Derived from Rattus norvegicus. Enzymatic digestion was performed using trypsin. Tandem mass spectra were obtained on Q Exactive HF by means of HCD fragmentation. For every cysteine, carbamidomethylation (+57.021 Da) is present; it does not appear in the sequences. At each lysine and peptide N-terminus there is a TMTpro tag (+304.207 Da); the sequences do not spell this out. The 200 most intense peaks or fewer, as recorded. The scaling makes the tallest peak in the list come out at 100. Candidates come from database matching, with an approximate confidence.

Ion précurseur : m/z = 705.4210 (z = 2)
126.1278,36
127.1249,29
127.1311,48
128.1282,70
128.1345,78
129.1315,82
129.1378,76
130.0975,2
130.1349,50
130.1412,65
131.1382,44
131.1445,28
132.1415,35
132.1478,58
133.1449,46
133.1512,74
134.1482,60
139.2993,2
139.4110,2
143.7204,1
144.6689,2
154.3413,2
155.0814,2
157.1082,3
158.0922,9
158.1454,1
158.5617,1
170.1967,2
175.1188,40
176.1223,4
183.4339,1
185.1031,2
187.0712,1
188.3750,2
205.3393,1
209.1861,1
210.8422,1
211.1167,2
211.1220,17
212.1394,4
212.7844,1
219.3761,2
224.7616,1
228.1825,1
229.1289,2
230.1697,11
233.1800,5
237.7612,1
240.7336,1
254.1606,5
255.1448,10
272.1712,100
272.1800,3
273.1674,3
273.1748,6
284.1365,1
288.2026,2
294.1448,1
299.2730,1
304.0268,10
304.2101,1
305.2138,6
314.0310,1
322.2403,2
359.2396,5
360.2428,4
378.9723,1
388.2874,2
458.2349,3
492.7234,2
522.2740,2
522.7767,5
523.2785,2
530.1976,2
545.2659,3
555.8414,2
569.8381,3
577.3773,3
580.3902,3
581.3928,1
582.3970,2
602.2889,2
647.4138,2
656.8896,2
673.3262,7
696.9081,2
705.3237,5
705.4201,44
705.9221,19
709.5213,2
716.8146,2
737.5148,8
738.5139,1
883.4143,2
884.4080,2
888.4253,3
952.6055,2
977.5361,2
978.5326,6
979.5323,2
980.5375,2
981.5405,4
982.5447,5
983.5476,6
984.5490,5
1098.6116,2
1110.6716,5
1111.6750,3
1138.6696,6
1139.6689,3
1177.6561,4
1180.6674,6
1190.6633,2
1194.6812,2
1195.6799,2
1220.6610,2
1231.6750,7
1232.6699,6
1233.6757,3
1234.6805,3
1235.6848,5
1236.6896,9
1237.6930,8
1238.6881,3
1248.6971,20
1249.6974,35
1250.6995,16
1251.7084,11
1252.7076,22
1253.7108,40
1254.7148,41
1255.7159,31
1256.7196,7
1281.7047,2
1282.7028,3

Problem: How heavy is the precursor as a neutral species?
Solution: The calculation (m/z − 1.00728) × 2 returns 1408.827 Da.

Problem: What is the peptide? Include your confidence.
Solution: KAGSGEPR
Confidence: 99%
Not ruled out: none

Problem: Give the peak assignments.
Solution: 126.1278 = reporter; 127.1249 = reporter; 127.1311 = reporter; 128.1282 = reporter; 128.1345 = reporter; 129.1315 = reporter; 129.1378 = reporter; 130.1349 = reporter; 130.1412 = reporter; 131.1382 = reporter; 131.1445 = reporter; 132.1415 = reporter; 132.1478 = reporter; 133.1449 = reporter; 133.1512 = reporter; 134.1482 = reporter; 157.1082 = y1-H2O; 158.0922 = y1-NH3; 175.1188 = y1; 176.1223 = y1 13C; 254.1606 = y2-H2O; 255.1448 = y2-NH3; 272.1712 = y2; 273.1748 = y2 13C; 305.2138 = cleaved tag; 458.2349 = y4; 545.2659 = y5; 569.8381 = b6++; 602.2889 = y6; 673.3262 = y7; 696.9081 = prec-NH3++; 705.4201 = prec++; 705.9221 = prec++ 13C; 709.5213 = a1; 737.5148 = b1; 738.5139 = b1 13C; 952.6055 = b4; 1110.6716 = a6; 1111.6750 = a6 13C; 1138.6696 = b6; 1139.6689 = b6 13C

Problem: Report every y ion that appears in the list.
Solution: y1, y2, y4, y5, y6 and y7.

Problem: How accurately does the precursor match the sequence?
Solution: From the calculated m/z, 705.4215, an error of -0.6 ppm follows.